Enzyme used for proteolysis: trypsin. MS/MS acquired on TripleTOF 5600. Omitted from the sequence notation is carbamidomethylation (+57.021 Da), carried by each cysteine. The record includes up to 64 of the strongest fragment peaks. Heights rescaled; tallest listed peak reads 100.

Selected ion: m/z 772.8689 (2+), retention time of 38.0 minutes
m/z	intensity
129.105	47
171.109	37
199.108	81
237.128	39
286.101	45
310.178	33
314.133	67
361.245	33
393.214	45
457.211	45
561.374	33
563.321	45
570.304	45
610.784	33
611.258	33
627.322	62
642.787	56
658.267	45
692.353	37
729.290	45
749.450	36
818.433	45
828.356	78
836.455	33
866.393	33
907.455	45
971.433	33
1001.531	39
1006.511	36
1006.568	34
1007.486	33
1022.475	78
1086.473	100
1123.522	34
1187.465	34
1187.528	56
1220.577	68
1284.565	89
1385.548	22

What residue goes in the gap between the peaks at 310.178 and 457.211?
For a gap of 147.033, the match is methionine (M) with oxidation, with residue mass 147.035.

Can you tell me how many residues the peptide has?
13 residues in total.

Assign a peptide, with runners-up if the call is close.
LFPTDSQEAVM(+15.99)YK
Posterior probability: 99%

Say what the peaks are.
| m/z | ion |
|---|---|
| 310.178 | y2 |
| 314.133 | internal PTD |
| 393.214 | y3-CH4SO |
| 457.211 | y3 |
| 563.321 | y5-CH4SO |
| 627.322 | y5 |
| 642.787 | y11(2+) |
| 658.267 | internal PTDSQE |
| 866.393 | y7-H2O |
| 907.455 | y8-CH4SO |
| 971.433 | y8 |
| 1022.475 | y9-CH4SO |
| 1086.473 | y9 |
| 1123.522 | y10-CH4SO |
| 1187.528 | y10 |
| 1220.577 | y11-CH4SO |
| 1284.565 | y11 |